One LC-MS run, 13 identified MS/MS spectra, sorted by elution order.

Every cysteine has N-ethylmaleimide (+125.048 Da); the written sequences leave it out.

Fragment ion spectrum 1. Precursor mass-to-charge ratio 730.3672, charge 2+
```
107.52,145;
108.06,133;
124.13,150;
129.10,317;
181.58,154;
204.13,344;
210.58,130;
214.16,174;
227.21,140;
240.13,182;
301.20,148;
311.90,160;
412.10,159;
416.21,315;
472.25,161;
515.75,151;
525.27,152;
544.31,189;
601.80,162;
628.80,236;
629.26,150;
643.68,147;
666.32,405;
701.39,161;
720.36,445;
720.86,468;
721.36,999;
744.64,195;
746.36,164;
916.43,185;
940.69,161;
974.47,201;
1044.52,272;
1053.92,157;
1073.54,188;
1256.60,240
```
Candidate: KEEVVESDKPDGK (confidence 99%)
Molecular formula: C61H102N16O25 | Explained intensity: 53% | Precursor neutral mass: 1458.720 Da
Fragment assignments: {"129.10": "y1-H2O", "204.13": "y2", "240.13": "b2-H2O", "416.21": "y4", "544.31": "y5", "601.80": "y11 2+", "628.80": "b11 2+", "666.32": "y12 2+", "721.36": "p-H2O 2+", "746.36": "y7", "916.43": "b8", "974.47": "y9", "1044.52": "b9", "1073.54": "y10", "1256.60": "b11"}

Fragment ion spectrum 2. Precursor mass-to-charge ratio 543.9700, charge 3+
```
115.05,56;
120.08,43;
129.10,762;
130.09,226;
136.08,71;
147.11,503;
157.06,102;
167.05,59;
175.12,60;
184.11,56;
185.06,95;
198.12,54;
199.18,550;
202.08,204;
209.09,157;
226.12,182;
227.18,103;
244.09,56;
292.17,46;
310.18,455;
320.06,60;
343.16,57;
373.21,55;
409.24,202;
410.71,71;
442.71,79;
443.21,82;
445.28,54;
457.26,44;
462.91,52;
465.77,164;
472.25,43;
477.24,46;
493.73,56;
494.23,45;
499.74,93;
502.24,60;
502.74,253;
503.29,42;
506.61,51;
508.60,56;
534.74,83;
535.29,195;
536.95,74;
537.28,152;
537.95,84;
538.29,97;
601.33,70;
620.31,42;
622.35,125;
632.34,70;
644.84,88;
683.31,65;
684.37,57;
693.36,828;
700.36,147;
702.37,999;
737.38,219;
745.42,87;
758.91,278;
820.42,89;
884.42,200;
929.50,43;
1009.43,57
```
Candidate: LISDRDTKQQGLQK (confidence 99%)
Molecular formula: C68H120N22O24 | Explained intensity: 51% | Protein: Protein mini spindles (msps, Q9VEZ3) | Species: Drosophila melanogaster | Precursor neutral mass: 1628.888 Da
Fragment assignments: {"129.10": "y1-H2O", "130.09": "y1-NH3", "147.11": "y1", "199.18": "a2", "227.18": "b2", "445.28": "y4", "457.26": "y8-NH3 2+", "465.77": "y8 2+", "538.29": "p-NH3 3+", "601.33": "y10 2+", "684.37": "y6-NH3", "693.36": "y12-H2O 2+", "700.36": "b6", "702.37": "y12 2+", "758.91": "y13 2+", "929.50": "b8"}
Probably mixed in: SNM[Oxidation]DNVVYK [z=2] - b2 202.08, y2 310.18, y3 409.24, y5 622.35, y6 737.38, y7 884.42

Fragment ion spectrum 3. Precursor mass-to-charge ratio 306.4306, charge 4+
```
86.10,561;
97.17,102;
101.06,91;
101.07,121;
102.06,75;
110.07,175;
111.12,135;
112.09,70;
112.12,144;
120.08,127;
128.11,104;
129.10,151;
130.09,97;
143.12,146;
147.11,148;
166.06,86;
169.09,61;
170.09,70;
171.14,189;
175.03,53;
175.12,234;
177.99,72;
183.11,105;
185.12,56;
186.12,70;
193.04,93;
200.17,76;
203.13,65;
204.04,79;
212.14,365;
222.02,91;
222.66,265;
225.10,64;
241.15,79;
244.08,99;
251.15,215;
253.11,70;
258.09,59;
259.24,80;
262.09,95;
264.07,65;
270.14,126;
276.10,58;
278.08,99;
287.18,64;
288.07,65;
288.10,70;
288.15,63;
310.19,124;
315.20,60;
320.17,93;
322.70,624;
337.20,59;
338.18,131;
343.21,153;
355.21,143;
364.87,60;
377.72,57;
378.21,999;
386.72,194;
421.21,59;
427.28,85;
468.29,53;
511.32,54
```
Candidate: IHSIQAELRR (confidence 99%)
Molecular formula: C52H91N19O15 | Explained intensity: 48% | Precursor neutral mass: 1221.693 Da
Fragment assignments: {"86.10": "imm. L/I", "101.07": "imm. Q", "102.06": "imm. E", "110.07": "imm. H", "112.09": "imm. R-NH3", "175.12": "y1", "222.66": "y3 2+", "225.10": "int. HS", "251.15": "b2", "287.18": "y4 2+", "310.19": "a3", "320.17": "b3-H2O", "322.70": "y5 2+", "338.18": "b3", "377.72": "y6-H2O 2+", "378.21": "y6-NH3 2+", "386.72": "y6 2+", "427.28": "y3-NH3"}

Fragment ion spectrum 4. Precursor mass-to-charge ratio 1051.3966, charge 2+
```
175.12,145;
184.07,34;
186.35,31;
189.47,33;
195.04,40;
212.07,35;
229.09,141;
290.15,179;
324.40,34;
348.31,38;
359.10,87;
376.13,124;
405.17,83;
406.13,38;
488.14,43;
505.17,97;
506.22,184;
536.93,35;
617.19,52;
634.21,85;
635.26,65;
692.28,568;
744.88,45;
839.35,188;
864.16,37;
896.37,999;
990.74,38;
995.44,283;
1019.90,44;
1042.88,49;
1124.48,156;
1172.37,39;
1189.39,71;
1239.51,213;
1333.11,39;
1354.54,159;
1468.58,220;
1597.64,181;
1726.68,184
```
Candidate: NNM[Oxidation]EENDDEVGFGETDDR (confidence 99%)
Molecular formula: C81H120N24O40S | Explained intensity: 90% | Protein: Calpain-B (CalpB, Q9VT65) | Species: Drosophila melanogaster | Precursor neutral mass: 2100.779 Da
Fragment assignments: {"175.12": "y1", "212.07": "b2-NH3", "229.09": "b2", "290.15": "y2", "359.10": "b3-NH3", "376.13": "b3", "405.17": "y3", "406.13": "int. M[Oxidation]EE", "488.14": "b4-NH3", "505.17": "b4", "506.22": "y4", "617.19": "b5-NH3", "634.21": "b5", "635.26": "y5", "692.28": "y6", "839.35": "y7", "896.37": "y8", "995.44": "y9", "1042.88": "p-NH3 2+", "1124.48": "y10", "1189.39": "b10-NH3", "1239.51": "y11", "1354.54": "y12", "1468.58": "y13", "1597.64": "y14", "1726.68": "y15"}

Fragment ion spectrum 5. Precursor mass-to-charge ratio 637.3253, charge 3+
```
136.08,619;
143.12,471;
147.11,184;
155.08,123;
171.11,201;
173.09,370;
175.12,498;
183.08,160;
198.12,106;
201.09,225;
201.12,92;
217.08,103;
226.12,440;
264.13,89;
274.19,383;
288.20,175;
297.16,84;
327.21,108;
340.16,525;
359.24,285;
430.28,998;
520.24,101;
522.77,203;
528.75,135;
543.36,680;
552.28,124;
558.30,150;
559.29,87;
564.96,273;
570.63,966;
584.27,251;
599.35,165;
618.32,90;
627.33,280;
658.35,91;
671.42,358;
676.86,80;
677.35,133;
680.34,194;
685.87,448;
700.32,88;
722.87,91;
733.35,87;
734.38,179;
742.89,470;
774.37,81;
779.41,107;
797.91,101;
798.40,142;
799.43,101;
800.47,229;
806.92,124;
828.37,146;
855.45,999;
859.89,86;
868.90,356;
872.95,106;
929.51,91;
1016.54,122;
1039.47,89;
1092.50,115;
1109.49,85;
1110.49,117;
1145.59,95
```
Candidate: EAPQNPKESEEQLAALR (confidence 99%)
Molecular formula: C80H132N24O30 | Explained intensity: 62% | Protein: Muscle-specific protein 300 kDa (Msp300, M9MRD1) | Species: Drosophila melanogaster | Precursor neutral mass: 1908.954 Da
Fragment assignments: {"173.09": "a2", "175.12": "y1", "183.08": "b2-H2O", "198.12": "int. PQ-CO", "201.09": "b2", "217.08": "int. ES", "226.12": "int. PQ", "288.20": "y2", "297.16": "int. APQ", "340.16": "int. PQN", "359.24": "y3", "430.28": "y4", "543.36": "y5", "570.63": "y15 3+", "671.42": "y6", "676.86": "y12-H2O 2+", "677.35": "y12-NH3 2+", "685.87": "y12 2+", "700.32": "int. PKESEE", "734.38": "y13-NH3 2+", "742.89": "y13 2+", "797.91": "y14-H2O 2+", "798.40": "y14-NH3 2+", "800.47": "y7", "806.92": "y14 2+", "855.45": "y15 2+", "929.51": "y8", "1016.54": "y9", "1092.50": "b10-H2O", "1145.59": "y10"}

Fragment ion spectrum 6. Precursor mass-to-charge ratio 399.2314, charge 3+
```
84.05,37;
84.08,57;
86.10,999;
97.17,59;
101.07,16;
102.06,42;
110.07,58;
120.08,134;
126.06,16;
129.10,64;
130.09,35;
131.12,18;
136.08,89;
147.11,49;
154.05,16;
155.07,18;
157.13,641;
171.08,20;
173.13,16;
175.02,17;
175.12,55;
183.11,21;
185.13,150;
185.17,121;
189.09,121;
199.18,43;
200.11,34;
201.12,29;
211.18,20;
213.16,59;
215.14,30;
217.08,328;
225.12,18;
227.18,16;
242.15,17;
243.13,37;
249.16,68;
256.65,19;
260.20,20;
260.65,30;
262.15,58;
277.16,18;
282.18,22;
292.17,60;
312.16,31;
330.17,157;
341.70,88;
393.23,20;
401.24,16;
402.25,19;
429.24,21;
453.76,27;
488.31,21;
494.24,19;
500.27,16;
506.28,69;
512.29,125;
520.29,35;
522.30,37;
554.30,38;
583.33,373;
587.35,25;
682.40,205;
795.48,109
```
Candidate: ALSELVAIHSR (confidence 99%)
Molecular formula: C52H90N16O16 | Explained intensity: 79% | Protein: Lethal (3) 80Fj, isoform A (l(3)80Fj, Q7PLL6) | Species: Drosophila melanogaster | Precursor neutral mass: 1194.672 Da
Fragment assignments: {"84.05": "imm. E-H2O", "86.10": "imm. L/I", "102.06": "imm. E", "110.07": "imm. H", "157.13": "a2", "173.13": "int. LS-CO", "175.12": "y1", "183.11": "int. LS-H2O", "185.13": "b2", "185.17": "int. LV-CO", "189.09": "int. SE-CO", "200.11": "y3 2+", "201.12": "int. LS", "213.16": "int. LV", "215.14": "int. EL-CO", "217.08": "int. SE", "225.12": "int. EL-H2O", "243.13": "int. EL", "256.65": "y4 2+", "262.15": "y2", "292.17": "y5 2+", "312.16": "int. LSE-H2O", "330.17": "int. LSE", "341.70": "y6 2+", "393.23": "p-H2O 3+", "429.24": "int. SELV", "453.76": "y8-H2O 2+", "506.28": "y9 2+", "512.29": "y4", "583.33": "y5", "682.40": "y6", "795.48": "y7"}

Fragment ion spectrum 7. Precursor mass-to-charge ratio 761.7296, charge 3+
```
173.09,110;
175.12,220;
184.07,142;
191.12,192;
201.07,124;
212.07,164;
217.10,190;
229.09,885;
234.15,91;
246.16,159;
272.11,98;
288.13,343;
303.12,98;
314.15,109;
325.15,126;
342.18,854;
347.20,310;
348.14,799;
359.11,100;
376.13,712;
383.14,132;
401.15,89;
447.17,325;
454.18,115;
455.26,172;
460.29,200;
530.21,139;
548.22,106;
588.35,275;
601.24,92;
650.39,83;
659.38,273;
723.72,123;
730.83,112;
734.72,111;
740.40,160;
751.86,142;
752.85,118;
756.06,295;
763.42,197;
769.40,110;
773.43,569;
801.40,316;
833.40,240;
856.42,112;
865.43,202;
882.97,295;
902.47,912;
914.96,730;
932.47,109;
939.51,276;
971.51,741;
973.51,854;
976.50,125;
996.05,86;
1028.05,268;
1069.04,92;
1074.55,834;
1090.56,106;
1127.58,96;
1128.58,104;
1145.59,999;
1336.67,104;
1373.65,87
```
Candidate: NNLIVQHQAEM[Oxidation]ETIRETLK (confidence 90%)
Molecular formula: C96H163N29O33S | Explained intensity: 35% | Protein: Kinesin-like kinetochore motor protein CENP-meta (cmet, Q9NCG0) | Species: Drosophila melanogaster | Precursor neutral mass: 2282.167 Da
Fragment assignments: {"212.07": "b2-NH3", "229.09": "b2", "325.15": "b3-NH3", "342.18": "b3", "455.26": "b4", "723.72": "y18 3+", "740.40": "p-CH4SO 3+", "756.06": "p-NH3 3+", "769.40": "y13-CH4SO 2+", "801.40": "y13 2+", "856.42": "y14-H2O 2+", "865.43": "y14 2+", "882.97": "y15-CH4SO 2+", "914.96": "y15 2+", "939.51": "y16-CH4SO 2+", "971.51": "y16 2+", "996.05": "y17-CH4SO 2+", "1028.05": "y17 2+", "1069.04": "b18 2+", "1336.67": "y11"}
Probably mixed in: FCATAENAQLTAR [z=2] - y1 175.12, y2 246.16, y3 347.20, b2 376.13, b3 447.17, y4 460.29, b4 548.22, y5 588.35, y6 659.38, y7 773.43, y8 902.47, y9 973.51, y10 1074.55, y11 1145.59, y12 1373.65

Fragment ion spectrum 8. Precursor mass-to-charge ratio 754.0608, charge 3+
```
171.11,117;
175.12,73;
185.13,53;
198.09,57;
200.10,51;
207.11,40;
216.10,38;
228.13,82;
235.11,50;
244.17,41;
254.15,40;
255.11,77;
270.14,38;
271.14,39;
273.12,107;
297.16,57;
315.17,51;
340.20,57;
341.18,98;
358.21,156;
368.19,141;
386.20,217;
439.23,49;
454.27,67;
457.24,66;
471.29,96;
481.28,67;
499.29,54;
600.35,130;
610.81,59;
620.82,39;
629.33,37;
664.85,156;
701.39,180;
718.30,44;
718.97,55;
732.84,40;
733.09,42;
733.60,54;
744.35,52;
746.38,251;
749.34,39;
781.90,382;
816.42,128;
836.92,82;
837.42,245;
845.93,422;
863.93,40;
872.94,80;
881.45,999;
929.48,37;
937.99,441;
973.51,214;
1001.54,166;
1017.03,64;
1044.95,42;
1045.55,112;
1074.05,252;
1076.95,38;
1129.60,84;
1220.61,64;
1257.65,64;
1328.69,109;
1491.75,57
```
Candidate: LGGSALAQAYAQQGKDTPNLTR (confidence 99%)
Molecular formula: C96H158N30O33 | Explained intensity: 85% | Protein: Phosphoribosylformylglycinamidine synthase (Pfas, P35421) | Species: Drosophila melanogaster | Precursor neutral mass: 2259.161 Da
Fragment assignments: {"171.11": "b2", "175.12": "y1", "185.13": "int. AL", "198.09": "int. GSA-H2O", "200.10": "int. AQ", "207.11": "int. AY-CO", "216.10": "int. GSA", "228.13": "b3", "235.11": "int. AY", "271.14": "int. AQA", "273.12": "int. GGSA", "297.16": "b4-H2O", "315.17": "b4", "358.21": "a5", "368.19": "b5-H2O", "386.20": "b5", "471.29": "a6", "481.28": "b6-H2O", "499.29": "b6", "600.35": "y5", "620.82": "y11-NH3 2+", "629.33": "y11 2+", "664.85": "y12 2+", "701.39": "y6", "746.38": "y13 2+", "781.90": "y14 2+", "816.42": "y7", "836.92": "y15-H2O 2+", "837.42": "y15-NH3 2+", "845.93": "y15 2+", "872.94": "y16-NH3 2+", "881.45": "y16 2+", "929.48": "y17-NH3 2+", "937.99": "y17 2+", "973.51": "y18 2+", "1001.54": "y9", "1017.03": "y19 2+", "1045.55": "y20 2+", "1074.05": "y21 2+", "1129.60": "y10", "1257.65": "y11", "1328.69": "y12", "1491.75": "y13"}

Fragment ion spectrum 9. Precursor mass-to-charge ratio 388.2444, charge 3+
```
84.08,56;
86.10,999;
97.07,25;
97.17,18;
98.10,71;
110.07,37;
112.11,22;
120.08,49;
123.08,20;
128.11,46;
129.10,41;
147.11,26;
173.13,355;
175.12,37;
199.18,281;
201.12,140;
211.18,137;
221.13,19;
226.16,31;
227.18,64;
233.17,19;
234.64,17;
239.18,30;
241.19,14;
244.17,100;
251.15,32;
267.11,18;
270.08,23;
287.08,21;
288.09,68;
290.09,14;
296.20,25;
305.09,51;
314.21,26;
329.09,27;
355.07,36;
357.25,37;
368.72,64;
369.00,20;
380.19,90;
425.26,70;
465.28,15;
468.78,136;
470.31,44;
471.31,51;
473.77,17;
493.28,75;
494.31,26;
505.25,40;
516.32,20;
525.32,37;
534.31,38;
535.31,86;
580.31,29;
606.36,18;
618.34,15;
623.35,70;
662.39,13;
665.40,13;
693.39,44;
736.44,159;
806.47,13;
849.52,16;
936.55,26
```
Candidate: LLSLLEHLPK (confidence 99%)
Molecular formula: C55H95N13O14 | Explained intensity: 72% | Protein: KSR (ksr, Q24170) | Species: Drosophila melanogaster | Precursor neutral mass: 1161.711 Da
Fragment assignments: {"84.08": "imm. K-NH3", "86.10": "imm. L/I", "110.07": "imm. H", "129.10": "y1-H2O", "147.11": "y1", "173.13": "int. LS-CO", "199.18": "a2", "201.12": "int. LS", "226.16": "y2-H2O", "227.18": "b2", "244.17": "y2", "251.15": "int. HL", "267.11": "int. EH", "296.20": "b3-H2O", "314.21": "b3", "357.25": "y3", "368.72": "y6 2+", "380.19": "int. LEH", "425.26": "y7 2+", "468.78": "y8 2+", "493.28": "int. LLEH", "494.31": "y4", "516.32": "y9-H2O 2+", "525.32": "y9 2+", "623.35": "y5", "736.44": "y6", "806.47": "b7", "849.52": "y7", "936.55": "y8"}

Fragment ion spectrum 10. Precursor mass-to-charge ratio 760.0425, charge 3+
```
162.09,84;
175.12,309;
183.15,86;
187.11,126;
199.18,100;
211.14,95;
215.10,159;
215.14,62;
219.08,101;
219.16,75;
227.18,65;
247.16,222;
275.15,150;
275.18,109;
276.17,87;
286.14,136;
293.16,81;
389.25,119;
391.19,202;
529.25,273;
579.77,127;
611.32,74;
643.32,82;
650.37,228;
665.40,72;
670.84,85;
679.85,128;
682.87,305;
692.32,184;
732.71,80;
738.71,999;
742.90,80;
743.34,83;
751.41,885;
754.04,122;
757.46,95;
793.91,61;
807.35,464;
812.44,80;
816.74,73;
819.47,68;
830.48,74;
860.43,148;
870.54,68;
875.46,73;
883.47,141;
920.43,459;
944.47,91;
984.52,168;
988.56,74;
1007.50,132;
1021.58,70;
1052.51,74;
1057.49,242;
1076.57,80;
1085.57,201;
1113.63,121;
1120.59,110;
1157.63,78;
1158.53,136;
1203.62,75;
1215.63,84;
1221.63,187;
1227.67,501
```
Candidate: NM[Oxidation]RETLVFLTHLDSVDTDR (confidence 99%)
Molecular formula: C96H156N28O34S | Explained intensity: 46% | Protein: Exportin-1 (emb, Q9TVM2) | Species: Drosophila melanogaster | Precursor neutral mass: 2277.106 Da
Fragment assignments: {"175.12": "y1", "391.19": "y3", "529.25": "y9 2+", "579.77": "y10 2+", "611.32": "b10 2+", "670.84": "b11-H2O 2+", "679.85": "b11 2+", "692.32": "y6", "738.71": "p-CH4SO 3+", "754.04": "p-H2O 3+", "793.91": "b13 2+", "807.35": "y7", "860.43": "b7", "920.43": "y8", "944.47": "b16 2+", "1007.50": "b8", "1052.51": "b18 2+", "1057.49": "y9", "1120.59": "b9", "1157.63": "b10-CH4SO", "1158.53": "y10", "1203.62": "b10-H2O", "1221.63": "b10"}

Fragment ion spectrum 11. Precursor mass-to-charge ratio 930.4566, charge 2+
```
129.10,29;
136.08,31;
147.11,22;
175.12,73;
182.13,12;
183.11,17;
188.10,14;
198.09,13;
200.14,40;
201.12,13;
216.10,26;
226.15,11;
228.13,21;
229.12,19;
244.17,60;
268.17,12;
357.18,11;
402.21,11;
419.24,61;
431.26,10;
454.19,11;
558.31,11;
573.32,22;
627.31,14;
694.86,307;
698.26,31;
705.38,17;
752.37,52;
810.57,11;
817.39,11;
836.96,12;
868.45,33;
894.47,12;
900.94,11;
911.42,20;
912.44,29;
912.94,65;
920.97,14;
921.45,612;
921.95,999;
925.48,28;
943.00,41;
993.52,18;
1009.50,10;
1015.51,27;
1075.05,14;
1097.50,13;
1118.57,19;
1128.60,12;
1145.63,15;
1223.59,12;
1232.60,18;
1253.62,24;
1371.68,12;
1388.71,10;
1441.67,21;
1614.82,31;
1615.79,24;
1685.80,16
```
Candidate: QVEDNELFYFRPFR (confidence 90%)
Molecular formula: C87H122N22O24 | Explained intensity: 79% | Protein: Membrane-associated protein Hem (Hem, P55162) | Species: Drosophila melanogaster | Precursor neutral mass: 1858.899 Da
Fragment assignments: {"136.08": "imm. Y", "175.12": "y1", "200.14": "a2", "201.12": "int. VE-CO", "228.13": "b2", "229.12": "int. VE", "357.18": "b3", "402.21": "y3-NH3", "419.24": "y3", "454.19": "b4-H2O", "558.31": "y4-NH3", "573.32": "y8 2+", "694.86": "y10 2+", "698.26": "b6-NH3", "705.38": "y5-NH3", "752.37": "y11 2+", "868.45": "y6-NH3", "921.45": "p-H2O 2+", "921.95": "p-NH3 2+", "1015.51": "y7-NH3", "1128.60": "y8-NH3", "1145.63": "y8", "1371.68": "y10-NH3", "1388.71": "y10", "1441.67": "b11", "1685.80": "b13"}

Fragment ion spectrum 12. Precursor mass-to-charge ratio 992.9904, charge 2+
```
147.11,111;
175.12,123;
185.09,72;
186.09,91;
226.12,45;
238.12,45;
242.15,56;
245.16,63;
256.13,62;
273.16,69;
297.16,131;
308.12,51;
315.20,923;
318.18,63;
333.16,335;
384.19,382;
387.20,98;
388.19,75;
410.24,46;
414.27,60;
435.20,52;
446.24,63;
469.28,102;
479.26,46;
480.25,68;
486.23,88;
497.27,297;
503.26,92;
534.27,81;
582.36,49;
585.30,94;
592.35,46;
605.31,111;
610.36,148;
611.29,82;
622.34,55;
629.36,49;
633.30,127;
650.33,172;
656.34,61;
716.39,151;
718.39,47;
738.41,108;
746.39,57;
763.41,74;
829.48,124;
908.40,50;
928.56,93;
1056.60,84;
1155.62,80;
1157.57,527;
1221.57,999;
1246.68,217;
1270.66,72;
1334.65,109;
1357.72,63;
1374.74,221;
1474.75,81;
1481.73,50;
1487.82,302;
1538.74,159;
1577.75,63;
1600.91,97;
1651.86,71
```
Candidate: NAFLGFIPNNQAM[Oxidation]FVER selected as M+1 (confidence 90%)
Molecular formula: C90H134N24O25S | Explained intensity: 39% | Precursor neutral mass: 1983.966 Da (M+1 peak)
Fragment assignments: {"175.12": "y1", "186.09": "b2", "318.18": "int. FLG", "333.16": "b3", "446.24": "b4", "486.23": "b5-NH3", "503.26": "b5", "611.29": "y10 2+", "622.34": "a6", "633.30": "b6-NH3", "650.33": "b6", "746.39": "b7-NH3", "763.41": "b7", "1157.57": "y10-CH4SO", "1221.57": "y10", "1270.66": "y11-CH4SO", "1334.65": "y11", "1474.75": "y13-CH4SO", "1481.73": "y12", "1538.74": "y13"}

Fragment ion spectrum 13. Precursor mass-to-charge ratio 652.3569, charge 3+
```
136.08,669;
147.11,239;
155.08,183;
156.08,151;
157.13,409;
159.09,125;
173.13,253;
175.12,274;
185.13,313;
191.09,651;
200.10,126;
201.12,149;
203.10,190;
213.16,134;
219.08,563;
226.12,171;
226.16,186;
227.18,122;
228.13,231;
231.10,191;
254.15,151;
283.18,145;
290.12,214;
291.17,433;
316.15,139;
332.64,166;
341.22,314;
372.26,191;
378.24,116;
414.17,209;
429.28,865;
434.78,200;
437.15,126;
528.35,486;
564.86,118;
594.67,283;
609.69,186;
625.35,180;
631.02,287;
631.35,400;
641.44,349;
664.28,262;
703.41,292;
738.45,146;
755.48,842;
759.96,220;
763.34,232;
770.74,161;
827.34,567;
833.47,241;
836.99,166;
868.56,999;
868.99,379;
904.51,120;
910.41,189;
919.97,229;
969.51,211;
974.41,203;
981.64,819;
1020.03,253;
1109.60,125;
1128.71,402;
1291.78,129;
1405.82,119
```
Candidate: M[Oxidation]AAM[Oxidation]LNYFLLNLVGPKK (confidence 99%)
Molecular formula: C90H147N21O23S2 | Explained intensity: 74% | Protein: Ubiquitin conjugation factor E4 A (Ube4A, Q9U4F8) | Species: Drosophila melanogaster | Precursor neutral mass: 1954.049 Da
Fragment assignments: {"136.08": "imm. Y", "147.11": "y1", "155.08": "b2-CH4SO", "191.09": "a2", "213.16": "int. LV", "219.08": "b2", "226.12": "b3-CH4SO", "226.16": "int. PK", "227.18": "int. LL", "228.13": "int. LN", "254.15": "int. VGP", "283.18": "int. GPK", "290.12": "b3", "341.22": "int. LLN", "372.26": "y3", "378.24": "y7 2+", "429.28": "y4", "434.78": "y8 2+", "437.15": "b4", "528.35": "y5", "564.86": "y10 2+", "631.02": "p-CH4SO 3+", "631.35": "p-CH4SO 3+ isotope", "641.44": "y6", "664.28": "b6", "703.41": "y12 2+", "738.45": "y7-NH3", "755.48": "y7", "759.96": "y13 2+", "763.34": "b7-CH4SO", "827.34": "b7", "833.47": "y14 2+", "836.99": "y15-CH4SO 2+", "868.56": "y8", "868.99": "y15 2+", "904.51": "y16 2+", "910.41": "b8-CH4SO", "974.41": "b8", "981.64": "y9", "1128.71": "y10", "1291.78": "y11", "1405.82": "y12"}

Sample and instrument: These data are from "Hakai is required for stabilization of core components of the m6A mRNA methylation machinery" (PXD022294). The biological source of the sample is Drosophila melanogaster. The sample: strain: S2R+; material: cells; genotype: control knockdown (lacZ dsRNA). Digestion was done with trypsin. Instrument: Q Exactive Plus, HCD.